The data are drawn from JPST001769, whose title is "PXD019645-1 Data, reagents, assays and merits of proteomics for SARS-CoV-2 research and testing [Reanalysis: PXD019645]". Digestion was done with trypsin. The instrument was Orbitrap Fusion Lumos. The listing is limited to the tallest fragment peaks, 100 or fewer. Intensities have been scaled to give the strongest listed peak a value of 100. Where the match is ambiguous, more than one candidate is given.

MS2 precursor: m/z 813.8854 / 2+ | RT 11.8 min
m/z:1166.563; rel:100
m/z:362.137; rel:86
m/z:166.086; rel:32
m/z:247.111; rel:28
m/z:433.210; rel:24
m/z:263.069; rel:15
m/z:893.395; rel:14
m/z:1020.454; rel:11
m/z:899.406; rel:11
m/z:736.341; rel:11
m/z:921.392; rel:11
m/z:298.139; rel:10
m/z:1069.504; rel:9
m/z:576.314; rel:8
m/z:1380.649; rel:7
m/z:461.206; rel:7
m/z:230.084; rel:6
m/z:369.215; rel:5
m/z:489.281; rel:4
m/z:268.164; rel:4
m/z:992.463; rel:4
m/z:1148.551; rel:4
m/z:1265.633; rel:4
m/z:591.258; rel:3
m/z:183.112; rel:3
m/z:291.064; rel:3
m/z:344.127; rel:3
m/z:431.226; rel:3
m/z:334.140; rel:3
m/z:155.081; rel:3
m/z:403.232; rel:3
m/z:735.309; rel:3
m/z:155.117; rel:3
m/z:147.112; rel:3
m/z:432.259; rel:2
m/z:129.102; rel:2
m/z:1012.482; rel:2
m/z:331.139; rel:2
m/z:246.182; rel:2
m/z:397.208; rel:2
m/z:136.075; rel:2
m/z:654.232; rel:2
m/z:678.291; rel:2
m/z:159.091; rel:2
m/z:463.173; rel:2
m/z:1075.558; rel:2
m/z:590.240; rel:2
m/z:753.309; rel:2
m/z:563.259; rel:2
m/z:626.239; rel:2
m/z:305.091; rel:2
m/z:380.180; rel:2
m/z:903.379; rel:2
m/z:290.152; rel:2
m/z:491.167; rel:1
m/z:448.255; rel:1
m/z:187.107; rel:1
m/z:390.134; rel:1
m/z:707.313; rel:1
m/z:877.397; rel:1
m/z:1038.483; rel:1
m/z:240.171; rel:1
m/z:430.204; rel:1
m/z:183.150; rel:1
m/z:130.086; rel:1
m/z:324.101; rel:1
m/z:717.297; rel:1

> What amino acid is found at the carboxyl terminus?
That is lysine (K).

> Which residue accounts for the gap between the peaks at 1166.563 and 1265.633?
The separation is 99.070, consistent with valine (V) at residue mass 99.068.

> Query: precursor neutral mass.
The calculation (m/z − 1.00728) × 2 returns 1625.756 Da.

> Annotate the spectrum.
y1 = 147.112, y2 = 246.182, y3 = 432.259, y4 = 489.281, y5 = 576.314, y6 = 736.341, y7 = 899.406, y8 = 1012.482, y9 = 1069.504, y10 = 1166.563, y11 = 1265.633, y12 = 1380.649, b2 = 247.111, b3 = 362.137, b4 = 461.206, y1-H2O = 129.102, y1-NH3 = 130.086, y10-H2O = 1148.551, b2-CH4SO = 183.112, b3-CH4SO = 298.139, b3-H2O = 344.127, b4-CH4SO = 397.208, a3 = 334.140, a4 = 433.210, internal-PG = 155.081, internal-M[+15.9949]D = 263.069, internal-PGL = 268.164, internal-C[+57.0215]SG = 305.091, internal-YC[+57.0215] = 324.101, internal-SGW = 331.139, internal-SGWV = 430.204, internal-PGLY = 431.226, internal-C[+57.0215]SGW = 491.167, internal-PGLYC[+57.0215] = 591.258, internal-PGLYC[+57.0215]S = 678.291, Imm-Y = 136.075, Imm-W = 159.091

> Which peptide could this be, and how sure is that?
VM[+15.9949]DVPGLYC[+57.0215]SGWVK
Confidence in the match: very strong
Close rivals: none in contention

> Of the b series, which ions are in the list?
b2, b3 and b4.

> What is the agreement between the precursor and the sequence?
A theoretical m/z of 813.8864 puts the error at -1.2 ppm.